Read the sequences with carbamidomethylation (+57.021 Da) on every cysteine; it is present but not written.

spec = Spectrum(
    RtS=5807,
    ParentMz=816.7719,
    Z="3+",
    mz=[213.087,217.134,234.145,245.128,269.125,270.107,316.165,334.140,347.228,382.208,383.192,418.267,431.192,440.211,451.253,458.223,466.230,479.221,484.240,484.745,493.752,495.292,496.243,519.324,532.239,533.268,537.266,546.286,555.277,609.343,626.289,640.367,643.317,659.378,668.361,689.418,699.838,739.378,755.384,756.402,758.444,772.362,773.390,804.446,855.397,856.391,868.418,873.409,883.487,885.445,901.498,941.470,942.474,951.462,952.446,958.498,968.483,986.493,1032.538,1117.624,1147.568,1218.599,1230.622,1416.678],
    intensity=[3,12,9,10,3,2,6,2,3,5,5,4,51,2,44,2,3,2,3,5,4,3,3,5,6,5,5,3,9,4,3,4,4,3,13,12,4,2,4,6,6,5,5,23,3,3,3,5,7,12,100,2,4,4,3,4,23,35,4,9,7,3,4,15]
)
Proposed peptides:
1. DANEALIESFKIPYVVIAEQAK (90%)
Modified residues: none; Calculated monoisotopic mass: 2447.2948 Da; Mass error: -0.4 ppm; Matched intensity: 5%; Bond coverage: 6 of 21; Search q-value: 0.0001; Protein match: IAP100 protein (IAP, D7FN32); Location: 541-562; Neutral mass: 2447.294 Da; Residues the ladder does not order: D1-E8, S9-K11, P13-V15, A18-K22
Ions assigned: y4-NH3 458.22; y5 546.29; y6 659.38; y7 758.44; b8 856.39; y10 1117.62; b11 1218.60

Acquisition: The sample derives from Ectocarpus siliculosus. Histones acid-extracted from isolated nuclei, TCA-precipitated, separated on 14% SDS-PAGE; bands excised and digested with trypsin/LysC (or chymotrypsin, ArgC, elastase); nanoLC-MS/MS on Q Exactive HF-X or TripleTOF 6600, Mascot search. The sample: strain: Ec32; material: histones from isolated nuclei; extract: acid-extracted histones, SDS-PAGE gel band, protease digest. Cleavage enzyme: trypsin. Instrument: Q Exactive HF-X, HCD.